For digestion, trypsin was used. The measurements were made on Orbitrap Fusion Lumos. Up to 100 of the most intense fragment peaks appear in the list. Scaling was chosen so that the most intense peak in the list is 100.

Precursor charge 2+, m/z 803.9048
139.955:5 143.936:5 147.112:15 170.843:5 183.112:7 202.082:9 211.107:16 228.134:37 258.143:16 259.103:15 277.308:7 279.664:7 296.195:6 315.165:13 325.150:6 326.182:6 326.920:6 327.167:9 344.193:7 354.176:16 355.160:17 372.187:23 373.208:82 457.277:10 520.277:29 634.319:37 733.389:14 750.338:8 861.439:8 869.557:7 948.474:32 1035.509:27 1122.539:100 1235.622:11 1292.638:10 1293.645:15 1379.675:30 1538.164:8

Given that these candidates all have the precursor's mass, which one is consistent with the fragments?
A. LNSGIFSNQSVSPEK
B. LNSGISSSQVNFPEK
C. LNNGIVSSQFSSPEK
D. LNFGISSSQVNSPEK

Option B. Matched b and y ions by option: 9 for A, 15 for B, 4 for C and 4 for D.

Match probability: 0.99
Ion assignments:
147.112	y1
373.208	y3
520.277	y4
634.319	y5
733.389	y6
861.439	y7
948.474	y8
1035.509	y9
1122.539	y10
1235.622	y11
1292.638	y12
1379.675	y13
228.134	b2
315.165	b3
372.187	b4
258.143	y2-H2O
211.107	b2-NH3
354.176	b4-H2O
355.160	b4-NH3
344.193	a4
202.082	internal NS
259.103	internal NSG
1293.645	y12 iso1